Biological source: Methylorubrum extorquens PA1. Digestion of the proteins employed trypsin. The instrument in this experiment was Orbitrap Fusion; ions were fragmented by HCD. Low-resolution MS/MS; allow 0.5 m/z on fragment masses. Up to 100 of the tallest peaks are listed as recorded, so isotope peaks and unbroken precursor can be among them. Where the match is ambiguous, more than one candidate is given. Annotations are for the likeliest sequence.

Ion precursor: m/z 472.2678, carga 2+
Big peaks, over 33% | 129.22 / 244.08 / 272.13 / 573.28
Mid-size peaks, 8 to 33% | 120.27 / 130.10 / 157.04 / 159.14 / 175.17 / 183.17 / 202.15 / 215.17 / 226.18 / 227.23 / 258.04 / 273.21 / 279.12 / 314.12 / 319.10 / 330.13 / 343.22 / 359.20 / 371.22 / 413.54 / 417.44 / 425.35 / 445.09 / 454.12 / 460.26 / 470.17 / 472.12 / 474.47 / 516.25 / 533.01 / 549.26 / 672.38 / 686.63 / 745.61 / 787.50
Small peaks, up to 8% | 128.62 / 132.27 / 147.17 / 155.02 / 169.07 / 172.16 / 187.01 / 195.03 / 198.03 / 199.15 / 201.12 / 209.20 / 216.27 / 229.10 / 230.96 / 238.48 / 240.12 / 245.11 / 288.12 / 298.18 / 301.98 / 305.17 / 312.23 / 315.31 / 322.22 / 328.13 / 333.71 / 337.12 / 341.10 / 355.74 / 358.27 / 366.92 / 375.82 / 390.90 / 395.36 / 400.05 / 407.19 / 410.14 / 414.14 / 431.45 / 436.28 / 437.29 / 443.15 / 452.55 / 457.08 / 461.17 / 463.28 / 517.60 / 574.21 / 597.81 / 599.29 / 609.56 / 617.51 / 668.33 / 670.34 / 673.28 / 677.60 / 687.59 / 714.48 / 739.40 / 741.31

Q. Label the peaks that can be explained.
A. 147.17 y1 +K, 573.28 y5, 672.38 y6 +V, 787.50 y7 +D, 157.04 b1 +[Carbamyl]-L, 272.13 b2 +D, 371.22 b3 +V, 470.17 b4 +V, 226.18 y2-H2O, 129.22 a1 or y1-H2O, 244.08 a2 or y2, 343.22 y3 or a3, 574.21 y5 13C, 673.28 y6 13C

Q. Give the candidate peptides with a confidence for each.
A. [Carbamyl]-LDVVMVPK
Conf.: 90%

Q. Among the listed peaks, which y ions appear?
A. y1, y5, y6 and y7.